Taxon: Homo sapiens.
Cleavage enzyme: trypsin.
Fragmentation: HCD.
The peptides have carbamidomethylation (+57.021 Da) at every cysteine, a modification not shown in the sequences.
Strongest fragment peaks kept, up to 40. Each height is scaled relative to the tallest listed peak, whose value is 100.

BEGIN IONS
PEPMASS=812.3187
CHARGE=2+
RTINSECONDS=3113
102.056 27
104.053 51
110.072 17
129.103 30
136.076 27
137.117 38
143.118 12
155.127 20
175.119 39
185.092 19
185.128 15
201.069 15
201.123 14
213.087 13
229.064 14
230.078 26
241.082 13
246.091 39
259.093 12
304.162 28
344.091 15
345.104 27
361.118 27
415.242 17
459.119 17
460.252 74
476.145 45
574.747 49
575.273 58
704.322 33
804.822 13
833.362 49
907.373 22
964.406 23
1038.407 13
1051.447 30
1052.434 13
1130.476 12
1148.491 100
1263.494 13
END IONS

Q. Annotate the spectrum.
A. 102.056 E immonium, 104.053 M immonium, 175.119 y1, 185.092 int(PS), 213.087 int(DP), 229.064 b2-NH3, 230.078 int(ND), 241.082 int(EE-H2O), 246.091 b2, 259.093 int(EE), 304.162 y2, 344.091 b3-NH3, 345.104 int(NDD), 361.118 b3, 459.119 b4-NH3, 460.252 y4, 476.145 b4, 574.747 y10++, 575.273 y5, 704.322 y6, 833.362 y7, 964.406 y8, 1051.447 y9, 1130.476 y10-H2O, 1148.491 y10

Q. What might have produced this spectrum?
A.
1) MNDDPSMEEN[+0.9840]GVER	very strong

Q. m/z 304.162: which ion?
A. m/z 304.162 is identified as y2, representing the last 2 residues (ER), charge 1+.